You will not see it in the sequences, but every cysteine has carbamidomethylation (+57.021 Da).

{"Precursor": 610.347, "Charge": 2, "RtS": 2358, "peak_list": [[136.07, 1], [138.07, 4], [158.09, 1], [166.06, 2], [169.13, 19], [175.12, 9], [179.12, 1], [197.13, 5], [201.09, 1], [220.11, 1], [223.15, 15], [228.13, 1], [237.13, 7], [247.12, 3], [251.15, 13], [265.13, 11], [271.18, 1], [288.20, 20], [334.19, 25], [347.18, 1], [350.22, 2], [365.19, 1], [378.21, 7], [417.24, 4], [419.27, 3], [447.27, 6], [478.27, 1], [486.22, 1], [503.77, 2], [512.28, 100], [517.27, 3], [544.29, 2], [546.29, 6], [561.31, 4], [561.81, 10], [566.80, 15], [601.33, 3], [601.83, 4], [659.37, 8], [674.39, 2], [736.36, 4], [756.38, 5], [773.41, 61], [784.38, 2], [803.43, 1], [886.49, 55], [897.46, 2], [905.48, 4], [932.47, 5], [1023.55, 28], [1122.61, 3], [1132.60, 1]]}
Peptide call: PVHINIEEIR (90%)
PTMs: none
Chemical formula: C54H90N16O16
Bond coverage: 9 of 9
Specificity: one end was not made by the enzyme
Residues whose order the peaks leave open: none
Fragment ions: y1-NH3 (158.09) | a2 (169.13) | y1 (175.12) | b2-H2O (179.12) | b2 (197.13) | int. HI-CO (223.15) | int. IN (228.13) | int. VH (237.13) | int. HI (251.15) | y2-NH3 (271.18) | y2 (288.20) | b3 (334.19) | int. VHI (350.22) | int. HIN (365.19) | y3 (417.24) | a4 (419.27) | b4 (447.27) | int. HINI (478.27) | int. NIEE (486.22) | y8-NH3++ (503.77) | y8++ (512.28) | b5-NH3 (544.29) | y4 (546.29) | b5 (561.31) | y9++ (561.81) | p-H2O++ (601.33) | p-NH3++ (601.83) | y5 (659.37) | b6 (674.39) | y6-NH3 (756.38) | y6 (773.41) | b7 (803.43) | y7 (886.49) | b8 (932.47) | y8 (1023.55) | y9 (1122.61)

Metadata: For digestion, trypsin was used. Instrument used: Orbitrap Exploris 480. Fragmentation used: HCD.